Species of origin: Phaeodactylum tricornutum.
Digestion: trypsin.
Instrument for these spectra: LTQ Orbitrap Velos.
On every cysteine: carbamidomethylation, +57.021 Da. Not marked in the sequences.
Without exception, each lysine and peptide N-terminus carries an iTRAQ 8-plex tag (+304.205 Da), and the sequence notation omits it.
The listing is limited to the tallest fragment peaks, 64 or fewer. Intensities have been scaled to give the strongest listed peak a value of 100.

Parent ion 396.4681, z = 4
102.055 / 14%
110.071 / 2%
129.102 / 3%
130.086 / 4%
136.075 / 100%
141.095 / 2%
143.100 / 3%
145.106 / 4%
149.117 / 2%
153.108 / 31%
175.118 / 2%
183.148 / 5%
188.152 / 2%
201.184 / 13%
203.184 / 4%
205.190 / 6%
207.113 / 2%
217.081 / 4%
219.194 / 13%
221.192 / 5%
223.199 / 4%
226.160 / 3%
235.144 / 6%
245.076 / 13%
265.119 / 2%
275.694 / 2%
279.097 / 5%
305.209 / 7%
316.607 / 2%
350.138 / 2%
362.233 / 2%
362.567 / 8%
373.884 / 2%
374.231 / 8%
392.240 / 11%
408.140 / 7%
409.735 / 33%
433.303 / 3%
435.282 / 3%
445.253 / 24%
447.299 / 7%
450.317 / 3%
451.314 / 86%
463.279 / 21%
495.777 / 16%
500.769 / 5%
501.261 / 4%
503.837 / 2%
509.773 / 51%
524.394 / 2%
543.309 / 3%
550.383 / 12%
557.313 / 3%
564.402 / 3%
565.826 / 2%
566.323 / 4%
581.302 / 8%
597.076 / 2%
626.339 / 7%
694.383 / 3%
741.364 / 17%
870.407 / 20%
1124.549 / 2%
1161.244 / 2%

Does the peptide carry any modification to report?
None.

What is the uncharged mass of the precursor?
First m/z − 1.00728, then × 4: 1581.843 Da.

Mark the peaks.
451.314 y1, 226.160 y1^2, 550.383 y2, 275.694 y2^2, 392.240 b1, 463.279 b2, 626.339 b3, 741.364 b4, 870.407 b5, 433.303 y1-18, 435.282 a2, 217.081 int(DE-28), 245.076 int(DE), 279.097 int(YD), 102.055 Imm-E, 136.075 Imm-Y, 305.209 intact tag

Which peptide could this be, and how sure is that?
SAYDEYVK
How sure: very strong, 99%
Other contenders: none found

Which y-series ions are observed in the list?
y1 and y2.

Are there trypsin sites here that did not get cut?
None.